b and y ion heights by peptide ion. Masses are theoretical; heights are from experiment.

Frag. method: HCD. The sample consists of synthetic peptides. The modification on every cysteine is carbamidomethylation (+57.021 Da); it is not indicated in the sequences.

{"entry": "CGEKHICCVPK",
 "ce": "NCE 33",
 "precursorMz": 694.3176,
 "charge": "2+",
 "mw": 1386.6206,
 "mass_to_charge": [147.1128,218.0594,244.1656,343.2340,347.1020,457.2228,503.2646,523.2042,572.7385,663.2953,725.3399,776.3793,885.3705,913.4382,1041.5332,1045.4012,1144.4696],
 "intensity": [123,67,999,41,148,49,37,177,70,114,76,102,65,221,45,58,343],
 "assignment": ["y1","b2","y2","y3","b3","y7 2+","y4","b8 2+","b9 2+","y5","b6","y6","b7","y7","y8","b8","b9"]}

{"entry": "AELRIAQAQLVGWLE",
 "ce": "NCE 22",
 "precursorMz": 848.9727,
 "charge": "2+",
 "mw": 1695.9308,
 "mass_to_charge": [148.0604,201.0870,261.1445,314.1711,447.2238,470.2722,491.2774,504.2453,547.8195,583.3562,597.3537,603.3137,625.8644,654.3933,716.3978,718.9041,748.9328,775.4461,782.4519,813.4541,844.4564,853.4890,915.4935,981.5476,1043.5520,1094.6317,1114.5891,1193.7001,1227.6732,1250.7216,1436.8009],
 "intensity": [25,12,558,14,122,43,73,408,224,80,250,210,327,140,123,999,22,631,156,5,66,132,61,184,35,260,19,702,10,304,187],
 "assignment": ["y1","b2","y2","b3","y3","b4","b9 2+","y4","b10 2+","b5","b11 2+","y5","b12 2+","b6","y6","b13 2+","y13 2+","b14 2+","b7","y14 2+","y7","b8","y8","b9","y9","b10","y10","b11","y11","b12","b13"]}

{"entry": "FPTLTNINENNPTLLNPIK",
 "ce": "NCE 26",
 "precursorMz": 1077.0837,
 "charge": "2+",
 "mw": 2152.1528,
 "mass_to_charge": [245.1284,260.1969,346.1761,357.2496,459.2602,471.2926,560.3079,584.3766,674.3508,787.4349,895.5612,1003.5495,1009.6041,1030.5204,1123.6470,1144.5634,1252.6896,1366.7325,1479.8165,1593.8595,1682.8748,1694.9072],
 "intensity": [139,84,213,698,118,494,139,148,281,271,435,153,137,122,227,94,136,999,291,333,78,238],
 "assignment": ["b2","y2","b3","y3","b4","y4","b5","y5","b6","b7","y8","y18 2+","y9","b9","y10","b10","y11","y12","y13","y14","b15","y15"]}

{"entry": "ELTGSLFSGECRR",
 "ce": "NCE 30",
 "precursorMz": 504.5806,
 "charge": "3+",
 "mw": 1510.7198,
 "mass_to_charge": [175.1190,243.1339,246.1290,339.1610,382.6770,456.2112,491.2507,512.7533,556.2693,584.7800,635.3038,691.8459,764.3468],
 "intensity": [74,53,14,9,86,284,26,297,384,788,999,50,10],
 "assignment": ["y1","b2","y3 2+","y5 2+","y6 2+","y7 2+","y3","y8 2+","y9 2+","y10 2+","y11 2+","y12 2+","y6"]}

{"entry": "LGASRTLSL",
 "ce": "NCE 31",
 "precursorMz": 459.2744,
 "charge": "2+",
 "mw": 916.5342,
 "mass_to_charge": [132.1019,171.1128,219.1339,242.1499,293.6690,332.2180,350.2110,374.2216,393.7271,433.2657,485.2831,586.3307,589.3668,676.3988,699.4148,747.4359,786.4468,804.4574],
 "intensity": [106,173,143,17,8,2,2,2,8,3,25,94,28,158,120,313,138,999],
 "assignment": ["y1","b2","y2","b3","b6 2+","y3","b7 2+","y7 2+","b8 2+","y4","b5","b6","y5","y6","b7","y7","b8","y8"]}

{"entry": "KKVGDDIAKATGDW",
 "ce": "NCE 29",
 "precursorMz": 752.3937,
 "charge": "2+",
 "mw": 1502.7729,
 "mass_to_charge": [205.0972,257.1972,320.1241,356.2656,377.1456,413.2871,478.1932,478.2822,513.8007,528.3140,549.2303,564.3246,592.8353,624.2988,643.3409,650.3488,677.3253,688.3463,748.3624,756.4250,827.4622,861.4465,955.5571,976.4734,1026.5942,1091.5004,1127.6418,1148.5219,1184.6633,1247.5902,1299.6903,1375.6852],
 "intensity": [272,434,217,340,88,46,183,49,119,175,153,244,145,12,211,999,302,526,270,197,271,141,205,131,161,47,65,292,19,335,26,42],
 "assignment": ["y1","b2","y2","b3","y3","b4","y4","b9 2+","b10 2+","b5","y5","b11 2+","b12 2+","y12 2+","b6","b13 2+","y6","y13 2+","y7","b7","b8","y8","b9","y9","b10","y10","b11","y11","b12","y12","b13","y13"]}

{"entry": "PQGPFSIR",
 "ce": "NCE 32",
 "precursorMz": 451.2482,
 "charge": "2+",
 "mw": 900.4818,
 "mass_to_charge": [175.1190,226.1186,283.1401,288.2030,310.1818,375.2350,402.7218,522.3035,619.3562,676.3777,804.4363],
 "intensity": [99,244,64,29,45,80,5,42,174,999,420],
 "assignment": ["y1","b2","b3","y2","y5 2+","y3","y7 2+","y4","y5","y6","y7"]}

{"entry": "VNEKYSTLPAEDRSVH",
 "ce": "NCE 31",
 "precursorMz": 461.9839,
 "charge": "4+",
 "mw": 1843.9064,
 "mass_to_charge": [156.0768,214.1186,249.6428,255.1452,304.1508,307.1562,317.6634,341.8455,342.1772,343.1612,361.1794,371.6776,407.1961,411.7032,455.7225,471.2562,498.2783,501.5914,501.9195,512.2645,544.6057,562.7884,582.6199,606.3044,613.3052,634.3195,687.8361,721.3515,742.3478,751.8835,752.3755,795.8915,813.3849,816.4048,822.3992,910.4377,935.4833,1023.5218,1211.6014],
 "intensity": [270,42,16,9,170,34,2,4,10,23,2,28,110,5,999,15,28,24,24,49,13,12,67,43,45,23,37,13,90,16,12,4,130,3,55,147,3,4,3],
 "assignment": ["y1","b2","y4 2+","y2","y8 3+","y5 2+","b5 2+","y9 3+","y3","b3","b6 2+","y6 2+","y7 2+","b7 2+","y8 2+","b4","y4","y13 3+","b13 3+","y9 2+","y14 3+","y10 2+","y15 3+","y11 2+","y5","b5","y12 2+","b6","y6","y13 2+","b13 2+","b14 2+","y7","y14 2+","b7","y8","b8","y9","y11"]}